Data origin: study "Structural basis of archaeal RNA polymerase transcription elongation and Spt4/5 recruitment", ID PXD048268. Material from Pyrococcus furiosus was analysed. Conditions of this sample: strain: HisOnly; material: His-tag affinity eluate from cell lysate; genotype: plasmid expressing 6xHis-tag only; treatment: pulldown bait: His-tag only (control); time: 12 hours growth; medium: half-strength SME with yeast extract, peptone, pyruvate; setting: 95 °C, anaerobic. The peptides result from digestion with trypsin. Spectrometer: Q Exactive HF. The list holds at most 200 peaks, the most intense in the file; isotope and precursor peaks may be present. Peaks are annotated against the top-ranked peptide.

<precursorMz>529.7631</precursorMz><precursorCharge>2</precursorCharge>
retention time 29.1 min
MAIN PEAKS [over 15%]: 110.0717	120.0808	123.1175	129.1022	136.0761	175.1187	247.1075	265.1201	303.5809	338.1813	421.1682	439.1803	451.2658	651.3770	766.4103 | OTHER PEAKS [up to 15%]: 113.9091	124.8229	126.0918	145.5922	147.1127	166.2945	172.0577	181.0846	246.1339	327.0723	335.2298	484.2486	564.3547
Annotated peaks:
y1 +R: 175.1187
y2 +Y: 338.1813
y3 +I: 451.2658
y4 +L: 564.3547
y5 +S: 651.3770
y6 +D: 766.4103
a2: 265.1201
Imm-Y: 136.0761
Likeliest peptide: EYDSLIYR
Probability correct: 99%
Alternative assignments: none
Modified residues: none | Molecular formula: C48H71N11O16 | Calculated monoisotopic mass: 1057.5080 Da | Precursor mass error: +3.4 ppm | Matched intensity: 40% | Backbone bonds with an ion: 6 of 7 | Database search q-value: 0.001 | Protein's organism: Pyrococcus furiosus | Order not fixed by the main ion series: E1-Y2